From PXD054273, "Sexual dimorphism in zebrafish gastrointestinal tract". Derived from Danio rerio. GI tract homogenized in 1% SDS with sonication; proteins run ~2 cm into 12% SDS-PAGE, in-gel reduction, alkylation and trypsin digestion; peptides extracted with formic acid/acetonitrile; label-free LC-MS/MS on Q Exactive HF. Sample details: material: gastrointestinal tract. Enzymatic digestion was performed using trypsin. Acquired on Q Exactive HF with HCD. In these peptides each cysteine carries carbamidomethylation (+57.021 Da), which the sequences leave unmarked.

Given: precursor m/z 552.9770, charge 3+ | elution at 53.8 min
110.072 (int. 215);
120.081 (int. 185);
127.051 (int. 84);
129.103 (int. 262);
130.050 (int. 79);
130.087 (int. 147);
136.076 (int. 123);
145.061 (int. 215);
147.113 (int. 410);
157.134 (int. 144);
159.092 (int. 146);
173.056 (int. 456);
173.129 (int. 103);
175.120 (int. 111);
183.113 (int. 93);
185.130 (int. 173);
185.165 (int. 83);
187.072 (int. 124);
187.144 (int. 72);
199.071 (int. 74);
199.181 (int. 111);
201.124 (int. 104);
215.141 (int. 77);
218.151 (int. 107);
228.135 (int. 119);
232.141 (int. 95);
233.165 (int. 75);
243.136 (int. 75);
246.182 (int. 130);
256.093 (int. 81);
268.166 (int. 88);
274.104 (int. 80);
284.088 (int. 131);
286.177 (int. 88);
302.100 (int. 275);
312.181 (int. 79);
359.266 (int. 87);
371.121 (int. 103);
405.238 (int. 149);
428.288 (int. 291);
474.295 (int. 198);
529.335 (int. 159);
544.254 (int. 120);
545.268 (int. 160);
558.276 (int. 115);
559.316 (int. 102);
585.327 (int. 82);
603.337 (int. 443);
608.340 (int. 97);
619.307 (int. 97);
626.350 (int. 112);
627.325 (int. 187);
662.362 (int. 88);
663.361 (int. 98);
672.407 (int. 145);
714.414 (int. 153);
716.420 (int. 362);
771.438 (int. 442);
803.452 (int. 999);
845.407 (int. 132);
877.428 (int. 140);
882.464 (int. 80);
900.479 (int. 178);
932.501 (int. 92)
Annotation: 147.113 = y1, 218.151 = y2, 428.288 = y4, 529.335 = y5, 714.414 = y7, 771.438 = y8, 900.479 = y9, 185.130 = b2, 286.177 = b3, 129.103 = y1-H2O, 130.087 = y1-NH3, 201.124 = y2-NH3, 882.464 = y9-H2O, 268.166 = b3-H2O, 626.350 = b7-H2O, 157.134 = a2
Call: IATLASSLEGGQTPIAK
Match probability: 0.99
Formula: C72H125N19O25
Precursor error: -0.1 ppm
Intensity explained: 28%
Bonds covered: 9 of 16
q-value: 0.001
Residues whose order the peaks leave open: I1-A2, L4-L8, G11-Q12, P14-I15
Apparently also in the isolation window: DGESLEDLVK [z=2] - 173.056 = b2, 246.182 = y2, 302.100 = b3, 359.266 = y3, 474.295 = y4, 603.337 = y5, 716.420 = y6, 803.452 = y7, 932.501 = y8